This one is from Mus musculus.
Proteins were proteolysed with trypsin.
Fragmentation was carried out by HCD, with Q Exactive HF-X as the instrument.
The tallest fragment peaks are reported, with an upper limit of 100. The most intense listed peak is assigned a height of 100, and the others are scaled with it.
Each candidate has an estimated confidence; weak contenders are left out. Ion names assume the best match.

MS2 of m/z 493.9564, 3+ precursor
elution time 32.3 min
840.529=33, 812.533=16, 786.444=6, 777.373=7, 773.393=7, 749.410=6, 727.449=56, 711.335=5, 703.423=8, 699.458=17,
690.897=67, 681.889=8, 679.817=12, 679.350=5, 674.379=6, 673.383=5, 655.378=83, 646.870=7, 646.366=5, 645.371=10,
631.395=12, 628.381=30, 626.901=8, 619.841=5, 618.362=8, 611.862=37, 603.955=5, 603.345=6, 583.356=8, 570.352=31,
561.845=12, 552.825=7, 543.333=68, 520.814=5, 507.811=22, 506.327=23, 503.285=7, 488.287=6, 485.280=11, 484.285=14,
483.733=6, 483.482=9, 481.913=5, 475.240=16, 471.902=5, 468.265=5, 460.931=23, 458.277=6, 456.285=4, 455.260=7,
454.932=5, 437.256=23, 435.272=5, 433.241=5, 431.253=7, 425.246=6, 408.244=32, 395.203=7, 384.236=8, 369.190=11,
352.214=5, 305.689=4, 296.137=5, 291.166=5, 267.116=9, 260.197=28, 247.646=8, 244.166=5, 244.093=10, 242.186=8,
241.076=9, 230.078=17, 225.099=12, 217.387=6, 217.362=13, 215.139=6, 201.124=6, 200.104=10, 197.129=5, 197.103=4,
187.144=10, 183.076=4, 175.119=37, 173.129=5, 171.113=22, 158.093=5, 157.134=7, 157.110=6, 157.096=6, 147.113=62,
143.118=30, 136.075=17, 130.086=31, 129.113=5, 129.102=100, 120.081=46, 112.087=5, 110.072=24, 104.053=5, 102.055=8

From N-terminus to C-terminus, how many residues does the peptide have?
The peptide is 13 residues long.

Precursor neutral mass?
The expression (m/z − 1.00728) × 3 evaluates to 1478.847 Da.

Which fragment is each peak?
y1 +R at 175.119, y3 +FL at 435.272, y5 +PV at 631.395, y7^2 +RQ at 458.277, y8^2 +V at 507.811, y9^2 +A at 543.333, y10^2 +H at 611.862, y10^3 at 408.244, y11^2 +S at 655.378, y11^3 at 437.256, y12^2 +A at 690.897, y12^3 at 460.931, b2 +VA at 171.113, b4 +SH at 395.203, y1-H2O at 157.110, y1-NH3 at 158.093, y10-NH3^2 at 603.345, y11-NH3^2 at 646.870, y12-H2O^2 at 681.889, a2 at 143.118, int. ASH at 296.137, int. VRQ at 384.236, H immonium at 110.072, R-NH3 immonium at 112.087, F immonium at 120.081, R immonium at 129.113

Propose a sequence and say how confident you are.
{"VASHAVRQPVFLR": "confident, 99%"}